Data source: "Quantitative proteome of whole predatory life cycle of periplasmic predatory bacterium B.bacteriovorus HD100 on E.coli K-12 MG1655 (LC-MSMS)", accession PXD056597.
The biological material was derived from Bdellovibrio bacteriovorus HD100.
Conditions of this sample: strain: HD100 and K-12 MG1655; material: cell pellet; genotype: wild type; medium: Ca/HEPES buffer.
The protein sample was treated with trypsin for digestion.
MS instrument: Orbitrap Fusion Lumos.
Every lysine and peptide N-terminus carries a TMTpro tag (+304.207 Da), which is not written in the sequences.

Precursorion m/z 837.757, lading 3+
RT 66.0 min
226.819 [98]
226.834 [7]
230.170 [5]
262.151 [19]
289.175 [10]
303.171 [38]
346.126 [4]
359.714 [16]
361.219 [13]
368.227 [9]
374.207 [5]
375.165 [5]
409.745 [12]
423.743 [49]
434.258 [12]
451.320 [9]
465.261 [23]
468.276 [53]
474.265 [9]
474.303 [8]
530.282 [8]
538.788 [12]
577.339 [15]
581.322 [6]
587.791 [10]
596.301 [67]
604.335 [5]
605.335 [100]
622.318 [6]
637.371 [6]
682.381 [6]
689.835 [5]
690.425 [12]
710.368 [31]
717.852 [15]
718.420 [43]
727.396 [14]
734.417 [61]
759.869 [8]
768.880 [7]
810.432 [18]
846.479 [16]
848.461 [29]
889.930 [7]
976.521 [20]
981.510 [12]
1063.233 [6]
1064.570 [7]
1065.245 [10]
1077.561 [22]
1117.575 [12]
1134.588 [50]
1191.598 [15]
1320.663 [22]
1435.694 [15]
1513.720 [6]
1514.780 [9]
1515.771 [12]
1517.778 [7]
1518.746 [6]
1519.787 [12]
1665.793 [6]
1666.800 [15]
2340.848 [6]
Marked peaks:
262.15 y2
303.17 b2++
346.13 TED internal
359.71 b3++
361.22 y3
374.21 PYL internal
375.17 NPY internal
423.74 b4++
465.26 b5-H2O++
468.28 b1
474.27 b5++
474.30 y4
538.79 b6++
577.34 a2
587.79 b7-NH3++
596.30 b7++
605.34 b2
637.37 y5
690.43 a3
717.85 b9++
718.42 b3
734.42 y6
759.87 b10-NH3++
846.48 b4
848.46 y7
976.52 y8
1077.56 y9
1134.59 y10
1191.60 b7
1320.66 y11
1435.69 y12
1665.79 y14
Top hit: YHIQTEDWGTQNPYLVSR
Probability correct: 99%
Modified residues: only the fixed ones
Elemental formula: C107[13C]7H168N28[15N]2O34
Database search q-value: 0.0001
Taxon: Bdellovibrio bacteriovorus
Residues whose order the peaks leave open: S17-R18